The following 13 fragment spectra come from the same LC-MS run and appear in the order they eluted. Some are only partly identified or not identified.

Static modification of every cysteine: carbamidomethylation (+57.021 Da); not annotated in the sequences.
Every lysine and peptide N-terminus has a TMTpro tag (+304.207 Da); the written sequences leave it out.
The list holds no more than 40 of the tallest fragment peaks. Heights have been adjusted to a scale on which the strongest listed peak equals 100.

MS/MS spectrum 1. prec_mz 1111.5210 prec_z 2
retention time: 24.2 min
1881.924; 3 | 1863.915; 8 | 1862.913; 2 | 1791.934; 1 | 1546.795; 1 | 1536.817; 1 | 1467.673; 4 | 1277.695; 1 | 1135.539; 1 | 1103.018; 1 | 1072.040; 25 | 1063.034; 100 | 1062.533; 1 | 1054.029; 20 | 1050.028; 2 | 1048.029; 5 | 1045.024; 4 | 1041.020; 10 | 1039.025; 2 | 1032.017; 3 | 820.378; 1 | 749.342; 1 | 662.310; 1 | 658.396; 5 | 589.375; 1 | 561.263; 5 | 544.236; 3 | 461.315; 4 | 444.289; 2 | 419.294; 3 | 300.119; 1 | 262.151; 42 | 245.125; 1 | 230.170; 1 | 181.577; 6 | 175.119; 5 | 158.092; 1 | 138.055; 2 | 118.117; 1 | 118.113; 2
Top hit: RQS(+79.97)SGSTTNVASTPSDSR
Assignment confidence: likely, 65%
Could also be: RQSSGS(+79.97)TTNVASTPSDSR (unlikely, 10%); RQSS(+79.97)GSTTNVASTPSDSR (unlikely, 10%); RQSSGST(+79.97)TNVASTPSDSR (unlikely, 5%)
Assigned peaks for the leading candidate: 158.092 is y1-NH3+ | 175.119 is y1+ | 245.125 is y2-NH3+ | 262.151 is y2+ | 300.119 is PSD internal | 461.315 is b1+ | 544.236 is y5-NH3+ | 561.263 is y5+ | 589.375 is b2+ | 658.396 is b3-H3PO4+ | 662.310 is y6+ | 749.342 is y7+ | 820.378 is y8+ | 1062.533 is prec-H3PO4++ | 1103.018 is prec-NH3++ | 1862.913 is b16-H3PO4+

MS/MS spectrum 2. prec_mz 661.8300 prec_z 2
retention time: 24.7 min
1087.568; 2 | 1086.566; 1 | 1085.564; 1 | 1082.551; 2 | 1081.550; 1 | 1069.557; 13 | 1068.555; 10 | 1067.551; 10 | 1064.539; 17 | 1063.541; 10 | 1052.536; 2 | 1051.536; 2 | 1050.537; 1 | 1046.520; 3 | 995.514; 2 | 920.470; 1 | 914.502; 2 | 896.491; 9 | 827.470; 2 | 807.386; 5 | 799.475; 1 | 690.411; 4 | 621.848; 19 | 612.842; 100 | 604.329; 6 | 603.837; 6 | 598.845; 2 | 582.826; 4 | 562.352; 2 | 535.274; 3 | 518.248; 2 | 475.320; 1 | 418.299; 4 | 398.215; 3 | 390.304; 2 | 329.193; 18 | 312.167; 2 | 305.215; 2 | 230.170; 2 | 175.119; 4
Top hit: LGSQHS(+79.97)PGR
Assignment confidence: confident, 99%
Could also be: -
Mods: phosphorylation on S6
Calculated monoisotopic mass: 1321.6465 Da
Explained intensity: 57%
Order taken from the database: P7-G8
Assigned peaks: 175.119 is y1+ | 305.215 is cleaved tag | 312.167 is y3-NH3+ | 329.193 is y3+ | 390.304 is a1+ | 398.215 is y4-H3PO4+ | 418.299 is b1+ | 475.320 is b2+ | 535.274 is y5-H3PO4+ | 562.352 is b3+ | 612.842 is prec-H3PO4++ | 690.411 is b4+ | 799.475 is a5+ | 807.386 is y8-H3PO4+ | 827.470 is b5+ | 896.491 is b6-H3PO4+

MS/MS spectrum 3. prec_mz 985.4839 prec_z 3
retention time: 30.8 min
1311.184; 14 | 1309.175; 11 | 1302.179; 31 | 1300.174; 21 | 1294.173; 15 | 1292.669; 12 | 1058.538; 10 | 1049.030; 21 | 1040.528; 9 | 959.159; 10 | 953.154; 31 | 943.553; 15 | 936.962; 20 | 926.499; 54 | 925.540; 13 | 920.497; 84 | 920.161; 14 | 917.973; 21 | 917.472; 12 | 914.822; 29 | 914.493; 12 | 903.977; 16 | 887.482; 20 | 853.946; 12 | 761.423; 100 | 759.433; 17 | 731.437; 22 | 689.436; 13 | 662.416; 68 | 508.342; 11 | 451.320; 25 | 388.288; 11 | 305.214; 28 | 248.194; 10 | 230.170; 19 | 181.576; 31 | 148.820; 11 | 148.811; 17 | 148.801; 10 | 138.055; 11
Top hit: NRADHRSS(+79.97)PNVANQPPS(+79.97)PGGK
Assignment confidence: likely, 65%
Could also be: NRADHRS(+79.97)SPNVANQPPS(+79.97)PGGK (unlikely, 25%)
Assigned peaks for the leading candidate: 305.214 is cleaved tag | 451.320 is y1+ | 508.342 is y2+ | 662.416 is y4+ | 731.437 is y5-H3PO4+ | 761.423 is b4+ | 917.472 is b14-H3PO4++ | 917.973 is b14-H3PO4++ isotope | 925.540 is y7-H3PO4+

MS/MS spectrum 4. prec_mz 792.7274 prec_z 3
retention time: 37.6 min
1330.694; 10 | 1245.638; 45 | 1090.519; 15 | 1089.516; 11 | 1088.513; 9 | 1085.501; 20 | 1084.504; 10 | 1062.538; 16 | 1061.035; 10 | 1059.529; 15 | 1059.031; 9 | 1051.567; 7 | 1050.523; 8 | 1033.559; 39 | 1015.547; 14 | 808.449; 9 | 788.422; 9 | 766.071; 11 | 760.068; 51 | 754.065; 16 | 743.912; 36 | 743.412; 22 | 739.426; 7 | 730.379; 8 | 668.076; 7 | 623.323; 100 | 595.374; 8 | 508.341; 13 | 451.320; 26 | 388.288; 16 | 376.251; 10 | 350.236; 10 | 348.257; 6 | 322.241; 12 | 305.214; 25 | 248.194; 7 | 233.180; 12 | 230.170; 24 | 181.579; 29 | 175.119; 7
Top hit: AGSREPVEDPQS(+79.97)GSSGK
Assignment confidence: probable, 85%
Could also be: something else (unlikely, 15%)
Mods: phosphorylation on S12
Calculated monoisotopic mass: 2375.1615 Da
Explained intensity: 48%
Order taken from the database: G2-D9, P10-S12, G13-S14
Assigned peaks: 305.214 is cleaved tag | 348.257 is a1+ | 376.251 is b1+ | 451.320 is y1+ | 508.341 is y2+ | 595.374 is y3+ | 623.323 is b9++ | 739.426 is y5+ | 760.068 is prec-H3PO4+++ | 788.422 is b5-NH3+ | 808.449 is y6-H3PO4+ | 1033.559 is y8-H3PO4+ | 1245.638 is b9+

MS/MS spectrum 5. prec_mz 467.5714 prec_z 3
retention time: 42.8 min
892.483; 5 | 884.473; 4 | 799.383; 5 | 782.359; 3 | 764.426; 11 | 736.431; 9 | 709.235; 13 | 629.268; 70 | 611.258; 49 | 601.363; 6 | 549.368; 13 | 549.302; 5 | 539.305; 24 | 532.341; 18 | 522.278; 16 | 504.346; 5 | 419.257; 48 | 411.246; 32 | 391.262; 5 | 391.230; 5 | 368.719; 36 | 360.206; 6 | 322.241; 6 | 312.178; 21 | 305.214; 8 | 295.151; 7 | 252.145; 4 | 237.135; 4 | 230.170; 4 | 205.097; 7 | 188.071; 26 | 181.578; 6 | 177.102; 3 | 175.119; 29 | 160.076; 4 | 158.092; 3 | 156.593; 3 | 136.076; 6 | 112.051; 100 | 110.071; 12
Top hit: NLS(+79.97)YQVHR
Assignment confidence: confident, 99%
Could also be: -
Mods: phosphorylation on S3
Calculated monoisotopic mass: 1399.6934 Da
Explained intensity: 42%
Order taken from the database: S3-Y4
Assigned peaks: 110.071 is Imm-H | 136.076 is Imm-Y | 156.593 is y2++ | 158.092 is y1-NH3+ | 175.119 is y1+ | 237.135 is VH internal | 295.151 is y2-NH3+ | 305.214 is cleaved tag | 312.178 is y2+ | 391.262 is a1+ | 411.246 is y3+ | 419.257 is b1+ | 504.346 is a2+ | 522.278 is y4-NH3+ | 532.341 is b2+ | 539.305 is y4+ | 601.363 is b3-H3PO4+ | 764.426 is b4-H3PO4+ | 884.473 is y7-H3PO4+ | 892.483 is b5-H3PO4+

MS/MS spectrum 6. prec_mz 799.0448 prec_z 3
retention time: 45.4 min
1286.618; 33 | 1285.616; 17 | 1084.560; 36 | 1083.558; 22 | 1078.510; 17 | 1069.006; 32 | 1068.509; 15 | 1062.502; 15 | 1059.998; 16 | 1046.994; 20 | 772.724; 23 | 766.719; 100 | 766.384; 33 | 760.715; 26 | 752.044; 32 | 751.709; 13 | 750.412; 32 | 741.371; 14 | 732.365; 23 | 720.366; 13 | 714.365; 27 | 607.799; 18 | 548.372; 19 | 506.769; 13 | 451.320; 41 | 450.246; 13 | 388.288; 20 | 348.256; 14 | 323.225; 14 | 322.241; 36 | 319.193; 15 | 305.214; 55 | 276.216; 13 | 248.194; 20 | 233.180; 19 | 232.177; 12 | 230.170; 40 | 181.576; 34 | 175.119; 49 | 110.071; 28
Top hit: ATQS(+79.97)QPADQELGSNSPPQR
Assignment confidence: possible, 40%
Could also be: HGART(+79.97)SDSDQQTYLFQR as its M+1 isotope (unlikely, 15%); AT(+79.97)QSQPADQELGSNSPPQR (unlikely, 10%); ATQSQPADQELGSNS(+79.97)PPQR (unlikely, 5%); something else (unlikely, 30%)
Assigned peaks for the leading candidate: 175.119 is y1+ | 305.214 is cleaved tag | 348.256 is a1+ | 766.384 is prec-H3PO4+++ | 1068.509 is b7+

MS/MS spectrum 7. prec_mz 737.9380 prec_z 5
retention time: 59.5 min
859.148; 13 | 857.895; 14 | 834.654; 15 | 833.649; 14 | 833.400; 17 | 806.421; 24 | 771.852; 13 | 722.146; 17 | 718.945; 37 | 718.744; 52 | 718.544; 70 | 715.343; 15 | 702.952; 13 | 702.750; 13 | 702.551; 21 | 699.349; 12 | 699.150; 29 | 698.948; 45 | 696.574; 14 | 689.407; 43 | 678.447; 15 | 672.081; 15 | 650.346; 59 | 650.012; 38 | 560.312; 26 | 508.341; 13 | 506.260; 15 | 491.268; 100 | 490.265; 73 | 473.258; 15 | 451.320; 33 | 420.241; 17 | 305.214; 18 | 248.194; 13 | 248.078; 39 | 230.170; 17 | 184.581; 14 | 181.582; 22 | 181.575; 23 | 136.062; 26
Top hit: DVGTEPRS(+79.97)DDDS(+79.97)PGDESYPRRPDNLK
Assignment confidence: unlikely, 15%
Could also be: DVGTEPRSDDDS(+79.97)PGDES(+79.97)YPRRPDNLK (unlikely, 10%); DVGTEPRS(+79.97)DDDSPGDES(+79.97)YPRRPDNLK (unlikely, 10%); DVGTEPRSDDDS(+79.97)PGDESY(+79.97)PRRPDNLK (unlikely, 5%); something else (possible, 60%)
Assigned peaks for the leading candidate: 305.214 is cleaved tag | 420.241 is b1+ | 451.320 is y1+ | 560.312 is y11+++ | 650.012 is y14+++ | 650.346 is y14+++ isotope | 678.447 is y3+ | 806.421 is b5+

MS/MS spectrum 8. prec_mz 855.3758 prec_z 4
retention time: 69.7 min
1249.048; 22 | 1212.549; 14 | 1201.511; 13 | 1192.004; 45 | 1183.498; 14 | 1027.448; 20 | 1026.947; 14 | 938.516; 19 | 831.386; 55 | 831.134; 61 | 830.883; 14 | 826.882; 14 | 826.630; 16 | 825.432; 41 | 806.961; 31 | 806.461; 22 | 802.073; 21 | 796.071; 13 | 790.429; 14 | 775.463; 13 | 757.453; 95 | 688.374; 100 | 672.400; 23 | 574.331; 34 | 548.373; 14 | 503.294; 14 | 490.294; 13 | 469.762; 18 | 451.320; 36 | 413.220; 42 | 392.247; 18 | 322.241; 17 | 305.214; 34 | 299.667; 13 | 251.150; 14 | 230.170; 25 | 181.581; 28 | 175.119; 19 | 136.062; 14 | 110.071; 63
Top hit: SHS(+79.97)ANDSEEFFREDDSGADLHNATNLR
Assignment confidence: likely, 75%
Could also be: SHSANDS(+79.97)EEFFREDDSGADLHNATNLR (unlikely, 10%); S(+79.97)HSANDSEEFFREDDSGADLHNATNLR (unlikely, 5%)
Assigned peaks for the leading candidate: 110.071 is Imm-H | 175.119 is y1+ | 251.150 is LH internal | 299.667 is b3-H3PO4++ | 305.214 is cleaved tag | 392.247 is b1+ | 413.220 is y7++ | 469.762 is y8++ | 503.294 is y4+ | 574.331 is y5+ | 688.374 is y6+ | 825.432 is y7+ | 830.883 is prec-H3PO4++++ | 938.516 is y8+ | 1026.947 is b15-H3PO4++ | 1027.448 is b15-H3PO4++ isotope | 1192.004 is b19-H3PO4++

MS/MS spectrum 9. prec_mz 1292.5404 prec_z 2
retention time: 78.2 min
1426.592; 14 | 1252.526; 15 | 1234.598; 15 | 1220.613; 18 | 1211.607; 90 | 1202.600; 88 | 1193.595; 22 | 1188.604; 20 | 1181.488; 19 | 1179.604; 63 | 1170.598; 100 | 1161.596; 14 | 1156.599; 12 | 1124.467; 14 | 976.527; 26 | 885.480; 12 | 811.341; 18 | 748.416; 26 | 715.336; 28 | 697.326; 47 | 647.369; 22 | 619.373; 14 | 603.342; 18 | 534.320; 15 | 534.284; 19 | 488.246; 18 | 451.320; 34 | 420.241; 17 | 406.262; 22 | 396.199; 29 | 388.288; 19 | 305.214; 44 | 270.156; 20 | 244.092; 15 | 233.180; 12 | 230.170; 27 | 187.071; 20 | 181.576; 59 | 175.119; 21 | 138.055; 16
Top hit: TQS(+79.97)FYM(+15.99)SSAGPSEYCPSER
Assignment confidence: probable, 95%
Could also be: -
Mods: phosphorylation on S3 and oxidation on M6
Calculated monoisotopic mass: 2583.0620 Da
Explained intensity: 19%
Order taken from the database: S3-M6, P11-E13, Y14-C15, P16-E18
Assigned peaks: 175.119 is y1+ | 305.214 is cleaved tag | 406.262 is b1+ | 488.246 is y4+ | 534.320 is b2+ | 603.342 is b3-H3PO4+ | 811.341 is y6+ | 1124.467 is y9+ | 1181.488 is y10+ | 1252.526 is y11+ | 1426.592 is y13+

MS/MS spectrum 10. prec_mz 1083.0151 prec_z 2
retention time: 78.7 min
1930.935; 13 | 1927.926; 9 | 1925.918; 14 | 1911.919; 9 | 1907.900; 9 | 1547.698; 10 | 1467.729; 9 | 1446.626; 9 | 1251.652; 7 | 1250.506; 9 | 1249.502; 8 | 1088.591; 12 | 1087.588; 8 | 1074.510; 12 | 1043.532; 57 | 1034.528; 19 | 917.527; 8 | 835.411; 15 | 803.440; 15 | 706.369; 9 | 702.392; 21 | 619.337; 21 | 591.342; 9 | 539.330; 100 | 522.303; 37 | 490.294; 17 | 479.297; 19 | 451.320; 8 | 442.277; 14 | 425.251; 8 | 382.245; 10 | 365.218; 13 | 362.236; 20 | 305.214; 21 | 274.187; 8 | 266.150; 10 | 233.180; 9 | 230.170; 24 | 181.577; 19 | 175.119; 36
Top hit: GQESEY(+79.97)GNITYPPAVR
Assignment confidence: confident, 99%
Could also be: -
Mods: phosphorylation on Y6
Calculated monoisotopic mass: 2164.0163 Da
Explained intensity: 60%
Order taken from the database: G7-N8, P13-A14
Assigned peaks: 175.119 is y1+ | 266.150 is PPA internal | 274.187 is y2+ | 305.214 is cleaved tag | 362.236 is b1+ | 365.218 is PPAV internal | 425.251 is y4-NH3+ | 442.277 is y4+ | 490.294 is b2+ | 522.303 is y5-NH3+ | 539.330 is y5+ | 591.342 is a3+ | 619.337 is b3+ | 702.392 is y6+ | 706.369 is b4+ | 803.440 is y7+ | 835.411 is b5+ | 1074.510 is prec-NH3++ | 1087.588 is y10+ | 1249.502 is b8+ | 1250.506 is b8+ isotope

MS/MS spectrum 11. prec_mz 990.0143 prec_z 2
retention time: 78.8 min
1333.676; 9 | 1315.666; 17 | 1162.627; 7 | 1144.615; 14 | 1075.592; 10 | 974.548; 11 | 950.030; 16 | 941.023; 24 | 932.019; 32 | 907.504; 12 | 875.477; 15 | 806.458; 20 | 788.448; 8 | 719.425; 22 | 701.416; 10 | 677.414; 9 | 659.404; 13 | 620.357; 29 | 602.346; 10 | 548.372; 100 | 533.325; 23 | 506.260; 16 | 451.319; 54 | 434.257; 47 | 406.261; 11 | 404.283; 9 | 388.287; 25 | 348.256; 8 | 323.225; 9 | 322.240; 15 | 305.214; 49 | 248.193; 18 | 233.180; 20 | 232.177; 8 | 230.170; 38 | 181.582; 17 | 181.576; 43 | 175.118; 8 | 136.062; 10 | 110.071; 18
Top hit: EVSVS(+79.97)SVTEEPK
Assignment confidence: possible, 50%
Could also be: EVSVSS(+79.97)VTEEPK (possible, 45%)
Assigned peaks for the leading candidate: 305.214 is cleaved tag | 406.261 is a1+ | 434.257 is b1+ | 451.319 is y1+ | 533.325 is b2+ | 548.372 is y2+ | 602.346 is b3-H2O+ | 620.357 is b3+ | 659.404 is y3-H2O+ | 677.414 is y3+ | 701.416 is b4-H2O+ | 719.425 is b4+ | 788.448 is b5-H3PO4+ | 806.458 is y4+ | 875.477 is b6-H3PO4+ | 907.504 is y5+ | 941.023 is prec-H3PO4++ | 974.548 is b7-H3PO4+ | 1075.592 is b8-H3PO4+ | 1162.627 is y8-H3PO4+ | 1333.676 is b10-H3PO4+

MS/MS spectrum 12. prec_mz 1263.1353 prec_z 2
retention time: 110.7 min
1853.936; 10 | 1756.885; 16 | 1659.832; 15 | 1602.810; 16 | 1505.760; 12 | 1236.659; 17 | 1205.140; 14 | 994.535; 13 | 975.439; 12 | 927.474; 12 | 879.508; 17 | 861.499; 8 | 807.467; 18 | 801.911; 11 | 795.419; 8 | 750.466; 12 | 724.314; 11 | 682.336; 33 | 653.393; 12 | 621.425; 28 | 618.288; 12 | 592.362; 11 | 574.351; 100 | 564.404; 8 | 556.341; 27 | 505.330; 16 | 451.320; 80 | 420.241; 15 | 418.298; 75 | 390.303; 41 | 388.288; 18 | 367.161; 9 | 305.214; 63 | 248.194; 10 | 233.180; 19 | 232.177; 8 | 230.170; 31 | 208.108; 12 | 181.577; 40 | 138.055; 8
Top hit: ISS(+79.97)PPGPPGDLEDEEGLK
Assignment confidence: confident, 99%
Could also be: -
Mods: phosphorylation on S3
Calculated monoisotopic mass: 2524.2595 Da
Explained intensity: 65%
Order taken from the database: P8-D10, L11-E12
Assigned peaks: 305.214 is cleaved tag | 367.161 is PPGD internal | 390.303 is a1+ | 418.298 is b1+ | 451.320 is y1+ | 505.330 is b2+ | 564.404 is y2+ | 574.351 is b3-H3PO4+ | 621.425 is y3+ | 750.466 is y4+ | 801.911 is y12++ | 861.499 is y5-H2O+ | 879.508 is y5+ | 927.474 is y15++ | 994.535 is y6+ | 1236.659 is y8+ | 1505.760 is y11+ | 1602.810 is y12+ | 1659.832 is y13+ | 1756.885 is y14+ | 1853.936 is y15+

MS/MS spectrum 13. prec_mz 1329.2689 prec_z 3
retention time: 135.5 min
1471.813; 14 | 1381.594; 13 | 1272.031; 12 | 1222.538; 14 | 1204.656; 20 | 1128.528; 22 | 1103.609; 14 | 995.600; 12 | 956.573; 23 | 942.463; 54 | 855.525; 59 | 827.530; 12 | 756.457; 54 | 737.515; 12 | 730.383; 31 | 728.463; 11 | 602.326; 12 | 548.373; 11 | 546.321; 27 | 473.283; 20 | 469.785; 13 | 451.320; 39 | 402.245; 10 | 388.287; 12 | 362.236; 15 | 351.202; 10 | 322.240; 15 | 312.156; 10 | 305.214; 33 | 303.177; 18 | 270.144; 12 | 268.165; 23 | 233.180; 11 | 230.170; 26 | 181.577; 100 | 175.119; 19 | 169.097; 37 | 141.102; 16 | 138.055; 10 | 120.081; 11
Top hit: GPSPLVTM(+15.99)TPAVPAVT(+79.97)PVDEESS(+79.97)DGEPDQEAVQR
Assignment confidence: unlikely, 35%
Could also be: GPSPLVTM(+15.99)TPAVPAVT(+79.97)PVDEES(+79.97)SDGEPDQEAVQR (unlikely, 35%); GPSPLVTM(+15.99)TPAVPAVTPVDEES(+79.97)S(+79.97)DGEPDQEAVQR (unlikely, 15%)
Assigned peaks for the leading candidate: 141.102 is PA-CO internal | 169.097 is PA internal | 175.119 is y1+ | 268.165 is PAV internal | 270.144 is TPA internal | 303.177 is y2+ | 305.214 is cleaved tag | 312.156 is PVD internal | 362.236 is b1+ | 402.245 is y3+ | 473.283 is y4+ | 546.321 is b3+ | 602.326 is y5+ | 728.463 is a5+ | 730.383 is y6+ | 756.457 is b5+ | 827.530 is a6+ | 855.525 is b6+ | 942.463 is y8+ | 956.573 is b7+ | 1103.609 is b8+ | 1128.528 is y10+ | 1204.656 is b9+ | 1471.813 is b12+

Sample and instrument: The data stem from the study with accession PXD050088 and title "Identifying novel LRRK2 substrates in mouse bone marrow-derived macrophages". The sample derives from Mus musculus. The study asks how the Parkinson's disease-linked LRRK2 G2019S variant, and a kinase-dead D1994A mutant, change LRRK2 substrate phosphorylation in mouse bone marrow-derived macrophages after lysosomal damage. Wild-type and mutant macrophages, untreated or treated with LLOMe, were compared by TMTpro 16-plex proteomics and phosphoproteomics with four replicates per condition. Cells lysed in urea buffer, reduced, alkylated, digested with LysC and trypsin, TMTpro 16-plex labelled and pooled. Phosphopeptides enriched by sequential metal oxide affinity chromatography (SMOAC), basic reversed-phase fractionated, analysed on an Orbitrap Eclipse with HCD MS2 or SPS MS3. Conditions of this sample: material: bone marrow-derived macrophages. Digested with trypsin. Fragmentation was carried out by HCD, with Orbitrap Eclipse as the instrument.